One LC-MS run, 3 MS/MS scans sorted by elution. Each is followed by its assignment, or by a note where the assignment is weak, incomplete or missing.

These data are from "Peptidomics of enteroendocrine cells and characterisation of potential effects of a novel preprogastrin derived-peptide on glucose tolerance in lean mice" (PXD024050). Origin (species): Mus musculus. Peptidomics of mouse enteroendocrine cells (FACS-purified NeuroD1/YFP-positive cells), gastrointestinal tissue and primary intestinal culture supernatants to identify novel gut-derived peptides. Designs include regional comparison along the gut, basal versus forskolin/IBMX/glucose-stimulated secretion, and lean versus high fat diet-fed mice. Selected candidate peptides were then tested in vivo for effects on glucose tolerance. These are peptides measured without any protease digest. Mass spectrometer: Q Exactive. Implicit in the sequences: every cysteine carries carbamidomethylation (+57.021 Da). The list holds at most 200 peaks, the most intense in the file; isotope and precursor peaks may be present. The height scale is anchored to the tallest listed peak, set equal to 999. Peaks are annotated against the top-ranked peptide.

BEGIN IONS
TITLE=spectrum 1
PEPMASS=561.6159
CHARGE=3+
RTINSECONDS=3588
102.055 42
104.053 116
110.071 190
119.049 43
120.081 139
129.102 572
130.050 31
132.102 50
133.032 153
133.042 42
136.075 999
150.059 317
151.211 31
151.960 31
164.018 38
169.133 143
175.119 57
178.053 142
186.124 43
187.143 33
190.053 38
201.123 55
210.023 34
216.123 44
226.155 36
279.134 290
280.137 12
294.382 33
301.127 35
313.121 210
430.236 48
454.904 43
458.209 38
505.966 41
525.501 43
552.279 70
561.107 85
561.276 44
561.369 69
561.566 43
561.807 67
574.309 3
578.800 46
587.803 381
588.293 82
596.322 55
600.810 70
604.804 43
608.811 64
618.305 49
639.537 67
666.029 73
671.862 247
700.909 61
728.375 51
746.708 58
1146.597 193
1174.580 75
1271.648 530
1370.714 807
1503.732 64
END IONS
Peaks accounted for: 102.055 (immonium E), 104.053 (immonium M), 136.075 (immonium Y), 150.059 (y1+), 186.124 (b2+), 313.121 (y2+), 552.279 (b11++), 578.800 (b12-H2O++), 587.803 (b12++), 1146.597 (a12+), 1174.580 (b12+), 1271.648 (b13+), 1370.714 (b14+)
Top candidate: KGNYAERVGAGAPVYM [good, 90%]
Precursor error: +0.7 ppm
Order taken from the database: K1-G2, N3-G11

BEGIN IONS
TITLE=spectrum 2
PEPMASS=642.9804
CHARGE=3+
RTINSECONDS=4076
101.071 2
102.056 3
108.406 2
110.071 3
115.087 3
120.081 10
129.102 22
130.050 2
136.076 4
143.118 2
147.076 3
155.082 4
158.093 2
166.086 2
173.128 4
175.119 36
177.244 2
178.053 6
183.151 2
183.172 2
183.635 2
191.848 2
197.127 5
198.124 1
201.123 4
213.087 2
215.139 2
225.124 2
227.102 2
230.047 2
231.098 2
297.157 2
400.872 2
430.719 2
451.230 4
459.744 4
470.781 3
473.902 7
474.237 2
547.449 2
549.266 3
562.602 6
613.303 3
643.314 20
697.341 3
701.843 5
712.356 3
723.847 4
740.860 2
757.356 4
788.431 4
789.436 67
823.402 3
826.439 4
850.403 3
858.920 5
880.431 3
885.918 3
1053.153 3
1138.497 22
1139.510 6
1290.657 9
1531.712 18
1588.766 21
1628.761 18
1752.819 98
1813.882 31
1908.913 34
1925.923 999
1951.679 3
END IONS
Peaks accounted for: 101.071 (immonium Q), 102.056 (immonium E), 120.081 (immonium F), 158.093 (y1-NH3+), 175.119 (y1+), 197.127 (a2+), 225.124 (b2+), 451.230 (y7-NH3++), 459.744 (y7++), 549.266 (y13+++), 697.341 (b12++), 701.843 (y11-NH3++), 789.436 (y6+), 823.402 (y13++), 880.431 (b8+), 1138.497 (b10+), 1139.510 (b10+ isotope), 1290.657 (y10+), 1531.712 (y12-NH3+), 1628.761 (y13-NH3+), 1752.819 (b15+)
Top candidate: [-17.0265]-QLGPEESREEVRFPDR [tentative, 60%]

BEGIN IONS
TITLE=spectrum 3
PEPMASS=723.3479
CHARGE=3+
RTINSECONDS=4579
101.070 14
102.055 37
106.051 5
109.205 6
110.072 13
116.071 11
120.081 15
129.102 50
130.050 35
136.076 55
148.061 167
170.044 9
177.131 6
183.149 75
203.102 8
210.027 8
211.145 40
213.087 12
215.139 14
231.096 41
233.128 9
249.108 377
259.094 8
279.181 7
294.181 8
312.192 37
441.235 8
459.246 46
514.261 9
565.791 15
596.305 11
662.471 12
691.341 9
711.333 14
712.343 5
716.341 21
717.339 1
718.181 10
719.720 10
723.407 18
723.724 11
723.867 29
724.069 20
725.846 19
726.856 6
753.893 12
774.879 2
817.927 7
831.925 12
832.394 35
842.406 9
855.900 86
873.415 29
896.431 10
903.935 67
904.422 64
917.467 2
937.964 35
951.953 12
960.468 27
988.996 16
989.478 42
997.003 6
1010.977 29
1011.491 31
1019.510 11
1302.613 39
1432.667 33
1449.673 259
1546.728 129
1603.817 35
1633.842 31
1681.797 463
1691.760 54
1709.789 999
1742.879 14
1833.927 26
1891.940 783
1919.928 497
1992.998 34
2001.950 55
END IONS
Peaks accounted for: 101.070 (immonium Q), 102.055 (a1+), 120.081 (immonium F), 130.050 (y1-H2O+), 136.076 (immonium Y), 148.061 (y1+), 183.149 (internal PI-CO), 211.145 (internal PI), 213.087 (internal PD), 215.139 (internal IT), 231.096 (a2+), 249.108 (y2+), 259.094 (b2+), 294.181 (internal PIT-H2O), 312.192 (internal PIT), 441.235 (y4-H2O+), 459.246 (y4+), 514.261 (b4+), 716.341 (b11-H2O++), 873.415 (b7+), 903.935 (b14++), 951.953 (b15-NH3++), 960.468 (b15++), 1011.491 (b8-H2O+), 1302.613 (b10-H2O+), 1449.673 (b11+), 1546.728 (b12+), 1681.797 (a13+), 1709.789 (b13+), 1891.940 (y15-H2O+), 1919.928 (b15+)
Top candidate: EEVRFPDRQYEPYPITE [good, 90%]
Precursor error: -0.2 ppm
Order taken from the database: V3-R4, F5-D7, R8-E11